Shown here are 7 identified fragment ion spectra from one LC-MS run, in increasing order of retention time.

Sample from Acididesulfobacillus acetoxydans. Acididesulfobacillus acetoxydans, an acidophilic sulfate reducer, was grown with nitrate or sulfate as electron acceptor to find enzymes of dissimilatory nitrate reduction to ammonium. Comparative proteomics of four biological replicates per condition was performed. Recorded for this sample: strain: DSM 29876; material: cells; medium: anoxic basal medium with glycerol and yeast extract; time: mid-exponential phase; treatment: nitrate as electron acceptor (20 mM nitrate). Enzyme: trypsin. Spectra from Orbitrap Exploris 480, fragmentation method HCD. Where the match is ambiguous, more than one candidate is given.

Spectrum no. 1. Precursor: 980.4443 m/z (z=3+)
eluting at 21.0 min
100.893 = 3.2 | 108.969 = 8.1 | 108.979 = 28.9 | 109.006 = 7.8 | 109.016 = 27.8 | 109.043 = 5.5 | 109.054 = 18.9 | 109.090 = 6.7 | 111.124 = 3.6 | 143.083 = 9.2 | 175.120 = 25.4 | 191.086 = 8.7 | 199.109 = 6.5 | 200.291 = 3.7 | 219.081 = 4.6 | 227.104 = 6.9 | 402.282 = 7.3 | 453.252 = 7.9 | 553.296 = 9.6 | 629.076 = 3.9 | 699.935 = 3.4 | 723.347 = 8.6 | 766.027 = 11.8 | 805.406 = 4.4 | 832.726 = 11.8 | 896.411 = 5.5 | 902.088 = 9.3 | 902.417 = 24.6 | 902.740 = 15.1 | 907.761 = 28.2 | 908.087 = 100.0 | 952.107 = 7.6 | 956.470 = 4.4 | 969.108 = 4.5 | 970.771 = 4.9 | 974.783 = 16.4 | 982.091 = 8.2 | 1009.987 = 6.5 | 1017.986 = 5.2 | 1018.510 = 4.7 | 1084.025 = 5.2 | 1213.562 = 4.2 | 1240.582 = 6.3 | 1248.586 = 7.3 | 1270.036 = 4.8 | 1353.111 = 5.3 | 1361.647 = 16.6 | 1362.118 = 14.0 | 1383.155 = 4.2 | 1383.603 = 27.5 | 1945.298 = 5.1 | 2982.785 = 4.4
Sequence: SMPEAEEMPEAERMSEAERMSEVKR
Assignment confidence: good, 90%
Ions assigned: 175.120 = y1, 191.086 = a2, 219.081 = b2, 402.282 = y3, 453.252 = y7++, 553.296 = y9++, 896.411 = y15-NH3++, 1017.986 = y17++

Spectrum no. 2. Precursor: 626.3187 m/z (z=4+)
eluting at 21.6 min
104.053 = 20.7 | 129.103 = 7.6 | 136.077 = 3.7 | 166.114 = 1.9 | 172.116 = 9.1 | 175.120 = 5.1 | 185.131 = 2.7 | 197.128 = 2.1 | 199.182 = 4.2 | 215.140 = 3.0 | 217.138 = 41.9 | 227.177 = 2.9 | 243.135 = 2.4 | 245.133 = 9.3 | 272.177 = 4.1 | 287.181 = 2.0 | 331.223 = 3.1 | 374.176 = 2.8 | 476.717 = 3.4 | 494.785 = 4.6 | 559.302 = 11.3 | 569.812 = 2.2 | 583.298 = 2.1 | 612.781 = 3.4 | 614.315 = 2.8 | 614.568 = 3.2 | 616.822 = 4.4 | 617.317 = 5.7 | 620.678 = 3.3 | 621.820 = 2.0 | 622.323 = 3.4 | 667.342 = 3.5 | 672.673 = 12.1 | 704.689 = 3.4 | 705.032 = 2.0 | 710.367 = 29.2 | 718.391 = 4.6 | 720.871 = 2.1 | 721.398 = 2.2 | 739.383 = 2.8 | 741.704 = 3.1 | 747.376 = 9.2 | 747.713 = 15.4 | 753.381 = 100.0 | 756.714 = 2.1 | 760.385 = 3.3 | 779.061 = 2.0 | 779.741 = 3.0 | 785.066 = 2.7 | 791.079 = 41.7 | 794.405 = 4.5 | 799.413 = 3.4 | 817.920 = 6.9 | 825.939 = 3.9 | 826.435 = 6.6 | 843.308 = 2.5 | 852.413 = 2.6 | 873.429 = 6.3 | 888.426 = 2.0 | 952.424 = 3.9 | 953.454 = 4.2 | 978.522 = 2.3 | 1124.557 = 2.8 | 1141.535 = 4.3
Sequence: MLELNRPEWTDEKTGELERR
Assignment confidence: firm, 99%
Ions assigned: 104.053 = immonium M, 166.114 = y2++, 175.120 = y1, 215.140 = internal LE-CO, 217.138 = a2, 243.135 = internal LE, 245.133 = b2, 287.181 = y4++, 331.223 = y2, 374.176 = b3, 494.785 = y8++, 559.302 = y9++, 583.298 = b5-H2O, 616.822 = y10++, 621.820 = p-H2O++++, 667.342 = y11++, 672.673 = y16+++, 710.367 = y17+++, 753.381 = y18+++, 760.385 = y12++, 791.079 = y19+++, 873.429 = y14++

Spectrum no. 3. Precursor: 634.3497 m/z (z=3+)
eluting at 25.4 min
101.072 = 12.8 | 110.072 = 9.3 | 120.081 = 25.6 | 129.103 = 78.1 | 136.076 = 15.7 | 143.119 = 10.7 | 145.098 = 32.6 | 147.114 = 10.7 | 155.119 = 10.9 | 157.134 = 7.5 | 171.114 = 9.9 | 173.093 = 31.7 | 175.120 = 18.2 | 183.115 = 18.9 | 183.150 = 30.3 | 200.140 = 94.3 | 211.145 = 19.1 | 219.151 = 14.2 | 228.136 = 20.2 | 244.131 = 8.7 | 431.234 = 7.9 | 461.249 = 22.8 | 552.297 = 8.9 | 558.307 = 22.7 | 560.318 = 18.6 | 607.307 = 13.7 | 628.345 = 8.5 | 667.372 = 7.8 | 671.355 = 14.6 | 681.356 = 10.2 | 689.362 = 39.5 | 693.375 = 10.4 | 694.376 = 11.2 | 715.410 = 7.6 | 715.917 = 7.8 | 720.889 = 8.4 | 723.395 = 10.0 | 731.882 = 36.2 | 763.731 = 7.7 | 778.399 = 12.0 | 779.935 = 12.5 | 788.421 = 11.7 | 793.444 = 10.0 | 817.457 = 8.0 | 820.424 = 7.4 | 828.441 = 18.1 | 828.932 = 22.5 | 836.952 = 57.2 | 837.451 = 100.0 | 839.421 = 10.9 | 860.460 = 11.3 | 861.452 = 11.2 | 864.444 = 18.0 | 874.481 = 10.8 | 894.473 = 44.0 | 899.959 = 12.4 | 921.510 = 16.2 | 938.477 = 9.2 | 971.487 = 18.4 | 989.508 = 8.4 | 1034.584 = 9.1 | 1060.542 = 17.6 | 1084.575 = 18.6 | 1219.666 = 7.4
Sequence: LNDELRTELKEVTGQR
Assignment confidence: good, 90%
Ions assigned: 101.072 = immonium Q, 175.120 = y1, 200.140 = a2, 228.136 = b2, 461.249 = y4, 560.318 = y5, 628.345 = p-H2O+++, 671.355 = b11++, 689.362 = y6, 715.410 = y12++, 715.917 = y12++ isotope, 720.889 = b12++, 779.935 = y13++, 817.457 = y7, 828.441 = y14-H2O++, 828.932 = y14-NH3++, 837.451 = y14++, 894.473 = y15++, 971.487 = b8, 1084.575 = b9

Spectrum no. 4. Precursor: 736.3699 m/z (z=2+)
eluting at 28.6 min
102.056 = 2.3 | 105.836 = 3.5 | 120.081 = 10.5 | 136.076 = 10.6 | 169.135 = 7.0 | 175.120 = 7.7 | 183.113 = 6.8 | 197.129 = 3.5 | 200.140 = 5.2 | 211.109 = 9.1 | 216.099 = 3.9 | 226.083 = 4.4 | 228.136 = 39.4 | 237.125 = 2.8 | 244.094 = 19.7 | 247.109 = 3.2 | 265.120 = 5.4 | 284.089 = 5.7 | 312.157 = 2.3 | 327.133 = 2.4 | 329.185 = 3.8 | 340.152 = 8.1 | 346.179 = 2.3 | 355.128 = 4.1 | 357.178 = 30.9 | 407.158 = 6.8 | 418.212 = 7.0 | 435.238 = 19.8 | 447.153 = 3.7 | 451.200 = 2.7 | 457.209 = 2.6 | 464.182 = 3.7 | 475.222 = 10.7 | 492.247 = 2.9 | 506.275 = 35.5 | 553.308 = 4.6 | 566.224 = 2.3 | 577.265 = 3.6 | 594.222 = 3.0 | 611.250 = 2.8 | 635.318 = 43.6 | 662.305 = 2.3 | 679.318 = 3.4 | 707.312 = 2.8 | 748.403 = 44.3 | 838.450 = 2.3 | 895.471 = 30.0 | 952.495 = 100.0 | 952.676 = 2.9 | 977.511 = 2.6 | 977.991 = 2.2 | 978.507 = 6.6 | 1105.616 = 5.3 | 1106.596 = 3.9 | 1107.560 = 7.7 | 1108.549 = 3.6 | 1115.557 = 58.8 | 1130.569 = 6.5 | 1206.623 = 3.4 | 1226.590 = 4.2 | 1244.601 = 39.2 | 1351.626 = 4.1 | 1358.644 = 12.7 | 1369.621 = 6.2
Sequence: INEYGFIEAPYR
Assignment confidence: firm, 99%
Ions assigned: 102.056 = immonium E, 120.081 = immonium F, 136.076 = immonium Y, 175.120 = y1, 200.140 = a2, 211.109 = b2-NH3, 216.099 = internal NE-CO, 226.083 = internal NE-H2O, 228.136 = b2, 244.094 = internal NE, 329.185 = a3, 340.152 = b3-NH3, 357.178 = b3, 407.158 = internal NEY, 418.212 = y3-NH3, 435.238 = y3, 464.182 = internal NEYG, 506.275 = y4, 577.265 = b5, 635.318 = y5, 707.312 = b6-NH3, 748.403 = y6, 895.471 = y7, 952.495 = y8, 1115.557 = y9, 1226.590 = y10-H2O, 1244.601 = y10, 1358.644 = y11

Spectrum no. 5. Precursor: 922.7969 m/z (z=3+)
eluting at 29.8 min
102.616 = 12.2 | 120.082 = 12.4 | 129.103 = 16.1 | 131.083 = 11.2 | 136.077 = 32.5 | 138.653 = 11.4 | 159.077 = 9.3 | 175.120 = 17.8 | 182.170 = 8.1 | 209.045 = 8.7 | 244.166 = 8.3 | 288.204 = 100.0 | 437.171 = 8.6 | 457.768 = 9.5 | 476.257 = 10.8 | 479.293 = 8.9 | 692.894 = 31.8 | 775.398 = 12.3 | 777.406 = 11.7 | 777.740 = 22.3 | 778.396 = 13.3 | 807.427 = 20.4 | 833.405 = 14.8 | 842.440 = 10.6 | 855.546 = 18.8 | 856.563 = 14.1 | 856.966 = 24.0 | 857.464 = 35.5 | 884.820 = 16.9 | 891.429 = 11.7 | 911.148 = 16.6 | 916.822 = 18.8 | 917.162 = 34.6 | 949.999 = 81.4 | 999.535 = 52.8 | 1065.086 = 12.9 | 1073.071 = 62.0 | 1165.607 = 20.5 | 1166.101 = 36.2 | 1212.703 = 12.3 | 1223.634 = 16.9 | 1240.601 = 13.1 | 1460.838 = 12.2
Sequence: GTYDGQFVWVNDKANDRIGQVDLR
Assignment confidence: good, 90%
Ions assigned: 120.082 = immonium F, 131.083 = a2, 136.077 = immonium Y, 159.077 = b2, 175.120 = y1, 288.204 = y2, 437.171 = b4, 692.894 = y12++, 807.427 = y14++, 856.966 = y15++, 857.464 = y15++ isotope, 949.999 = y16++, 999.535 = y17++, 1073.071 = y18++, 1165.607 = y20++, 1166.101 = y20++ isotope

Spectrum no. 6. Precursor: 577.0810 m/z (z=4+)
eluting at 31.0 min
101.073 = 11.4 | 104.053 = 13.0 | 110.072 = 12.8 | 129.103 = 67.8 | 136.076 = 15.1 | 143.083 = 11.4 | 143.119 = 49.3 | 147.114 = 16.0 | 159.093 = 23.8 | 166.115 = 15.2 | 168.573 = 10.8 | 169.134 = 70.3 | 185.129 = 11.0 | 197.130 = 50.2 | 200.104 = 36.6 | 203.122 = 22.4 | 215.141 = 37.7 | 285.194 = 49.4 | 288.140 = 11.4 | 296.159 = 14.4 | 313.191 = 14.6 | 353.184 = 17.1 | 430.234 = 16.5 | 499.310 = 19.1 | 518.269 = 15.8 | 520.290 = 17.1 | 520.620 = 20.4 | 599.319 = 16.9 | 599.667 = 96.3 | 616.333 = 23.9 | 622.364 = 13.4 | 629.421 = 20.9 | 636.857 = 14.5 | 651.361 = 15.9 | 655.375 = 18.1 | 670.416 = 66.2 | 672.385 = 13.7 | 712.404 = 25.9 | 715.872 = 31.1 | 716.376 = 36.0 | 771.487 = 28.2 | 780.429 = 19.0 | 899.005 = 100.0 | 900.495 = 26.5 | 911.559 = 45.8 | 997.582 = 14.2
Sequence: AAGIPVPSGLVAKEEDAAAAALKR
Assignment confidence: good, 90%
Ions assigned: 143.083 = b2, 200.104 = b3, 285.194 = a4, 313.191 = b4, 599.667 = y18+++, 629.421 = y6, 636.857 = y12++, 672.385 = y13++, 771.487 = y8, 899.005 = y18++

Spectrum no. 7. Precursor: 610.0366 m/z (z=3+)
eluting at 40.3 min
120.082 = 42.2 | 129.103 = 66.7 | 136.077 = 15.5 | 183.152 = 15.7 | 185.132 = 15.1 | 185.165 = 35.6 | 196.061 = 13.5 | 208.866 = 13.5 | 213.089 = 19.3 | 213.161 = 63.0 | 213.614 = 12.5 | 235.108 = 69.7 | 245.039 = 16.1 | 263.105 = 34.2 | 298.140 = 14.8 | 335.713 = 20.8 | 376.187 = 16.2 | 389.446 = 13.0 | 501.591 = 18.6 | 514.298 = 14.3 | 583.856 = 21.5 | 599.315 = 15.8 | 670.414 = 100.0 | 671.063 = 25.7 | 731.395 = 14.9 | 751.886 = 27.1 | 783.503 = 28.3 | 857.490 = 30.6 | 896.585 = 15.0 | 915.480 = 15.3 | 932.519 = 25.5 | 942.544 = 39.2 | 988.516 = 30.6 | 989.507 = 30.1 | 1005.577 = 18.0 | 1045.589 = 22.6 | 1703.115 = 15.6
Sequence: DFLIVSKEILPEAILK
Assignment confidence: good, 90%
Ions assigned: 120.082 = immonium F, 129.103 = y1-H2O, 185.165 = internal IV-CO, 213.161 = internal IV, 235.108 = a2, 263.105 = b2, 298.140 = internal PEA, 335.713 = y6++, 376.187 = b3, 514.298 = b9-H2O++, 670.414 = y6, 783.503 = y7, 896.585 = y8, 915.480 = b8-NH3, 932.519 = b8, 1045.589 = b9